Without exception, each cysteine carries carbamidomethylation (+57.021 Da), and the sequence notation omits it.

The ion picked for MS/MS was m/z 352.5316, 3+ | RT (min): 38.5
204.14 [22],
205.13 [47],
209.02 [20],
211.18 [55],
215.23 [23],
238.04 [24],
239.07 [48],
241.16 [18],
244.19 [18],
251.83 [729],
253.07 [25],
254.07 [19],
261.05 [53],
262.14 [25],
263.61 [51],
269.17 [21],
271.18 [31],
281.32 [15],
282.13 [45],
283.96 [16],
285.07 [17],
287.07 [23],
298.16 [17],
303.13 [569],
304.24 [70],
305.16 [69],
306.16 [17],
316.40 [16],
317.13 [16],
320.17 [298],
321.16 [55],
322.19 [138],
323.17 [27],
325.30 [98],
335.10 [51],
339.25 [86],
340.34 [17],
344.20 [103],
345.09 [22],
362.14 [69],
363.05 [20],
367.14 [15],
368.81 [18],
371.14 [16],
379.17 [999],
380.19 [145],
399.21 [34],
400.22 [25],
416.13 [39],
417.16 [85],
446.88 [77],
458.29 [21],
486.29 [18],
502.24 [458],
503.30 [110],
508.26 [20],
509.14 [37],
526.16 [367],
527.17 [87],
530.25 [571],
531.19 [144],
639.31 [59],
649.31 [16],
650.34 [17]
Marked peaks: 379.17 y3 | 530.25 b4 | 303.13 b2-NH3 | 526.16 y4 | 320.17 b2 or y5²⁺ | 380.19 y3+i | 531.19 b4+i | 322.19 y2 | 527.17 y4+i | 339.25 b5²⁺ | 417.16 b3 | 446.88 y7²⁺ | 362.14 y3-NH3 | 639.31 y5 | 263.61 y4²⁺ | 399.21 b3-H2O | 363.05 y3-NH3+i
Proposed sequence: YRPLFGFR
Certainty: confident, 99%
Next best: none
Modifications: none | Formula: C52H74N14O10 | Calculated mass: 1054.5712 Da | Explained intensity: 59% | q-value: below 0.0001 | Source protein: Biotin biosynthesis cytochrome P450 (bioI, P53554) | Position in protein: 378-385 | Order taken from the database: R2-P3, F7-R8

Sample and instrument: Sample from Bacillus subtilis subsp. subtilis NCIB 3610 = ATCC 6051 = DSM 10. Recorded for this sample: strain: NCIB 3610; material: pellicle biofilm cells; time: 32 h. Protein cleavage by trypsin. Peptides were fragmented with HCD. MS2 resolution: low (0.5 m/z tolerance).